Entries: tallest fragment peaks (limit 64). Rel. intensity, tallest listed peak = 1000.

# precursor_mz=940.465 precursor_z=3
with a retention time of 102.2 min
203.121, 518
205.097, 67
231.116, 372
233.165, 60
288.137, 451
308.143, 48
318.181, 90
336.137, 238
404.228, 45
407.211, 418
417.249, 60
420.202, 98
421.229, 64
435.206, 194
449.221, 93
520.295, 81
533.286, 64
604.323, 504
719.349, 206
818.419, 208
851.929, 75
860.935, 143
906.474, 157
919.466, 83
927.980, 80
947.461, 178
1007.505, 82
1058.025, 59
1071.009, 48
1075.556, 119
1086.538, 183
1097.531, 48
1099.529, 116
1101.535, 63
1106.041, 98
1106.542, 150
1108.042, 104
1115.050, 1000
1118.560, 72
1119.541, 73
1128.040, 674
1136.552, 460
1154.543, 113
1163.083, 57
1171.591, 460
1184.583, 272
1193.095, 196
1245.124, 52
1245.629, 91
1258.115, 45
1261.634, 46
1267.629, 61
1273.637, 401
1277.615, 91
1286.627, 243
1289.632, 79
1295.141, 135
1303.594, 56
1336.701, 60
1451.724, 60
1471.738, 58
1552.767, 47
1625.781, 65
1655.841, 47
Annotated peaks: no ion series assigned
Sequence: none found
Precursor neutral mass: 2818.373 Da

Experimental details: Proteins were proteolysed with trypsin. Fragmentation: HCD; instrument: Q Exactive HF.